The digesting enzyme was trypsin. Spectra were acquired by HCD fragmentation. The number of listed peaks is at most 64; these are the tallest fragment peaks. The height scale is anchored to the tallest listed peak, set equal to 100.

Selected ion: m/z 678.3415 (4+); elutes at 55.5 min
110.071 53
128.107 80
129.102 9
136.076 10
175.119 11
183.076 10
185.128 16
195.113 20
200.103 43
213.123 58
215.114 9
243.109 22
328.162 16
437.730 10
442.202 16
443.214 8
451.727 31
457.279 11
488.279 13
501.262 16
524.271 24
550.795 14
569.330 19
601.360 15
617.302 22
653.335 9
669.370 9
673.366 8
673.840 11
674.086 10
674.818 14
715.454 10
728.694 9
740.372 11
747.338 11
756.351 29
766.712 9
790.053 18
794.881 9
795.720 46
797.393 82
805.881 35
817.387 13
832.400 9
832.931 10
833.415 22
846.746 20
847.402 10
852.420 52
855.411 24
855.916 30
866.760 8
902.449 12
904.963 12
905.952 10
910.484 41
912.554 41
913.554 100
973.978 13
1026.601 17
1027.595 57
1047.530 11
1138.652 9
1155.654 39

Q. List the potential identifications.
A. {"(ac)-LGISNHTHVVVYDGEHLGSFYAPR": "99%"}

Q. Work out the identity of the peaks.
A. 110.071 immonium H, 128.107 a1, 136.076 immonium Y, 175.119 y1, 185.128 a2, 195.113 b2-18, 213.123 b2, 443.214 b8-17(2+), 451.727 b8(2+), 501.262 b9(2+), 524.271 y9(2+), 550.795 b10(2+), 617.302 y11(2+), 653.335 y5, 673.840 prec-18(4+), 674.086 prec-17(4+), 674.818 y12(2+), 728.694 y19(3+), 740.372 y6, 747.338 y13-18(2+), 756.351 y13(2+), 766.712 y20(3+), 790.053 b21(3+), 795.720 y21(3+), 797.393 y7, 805.881 y14(2+), 832.400 b15(2+), 833.415 y22(3+), 852.420 y23(3+), 855.411 y15(2+), 855.916 y15(2+)+i, 902.449 b8, 904.963 y16(2+), 910.484 y8, 1047.530 y9

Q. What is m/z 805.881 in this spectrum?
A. The ion at m/z 805.881 is y14(2+), corresponding to the last 14 residues (VYDGEHLGSFYAPR), charge 2+.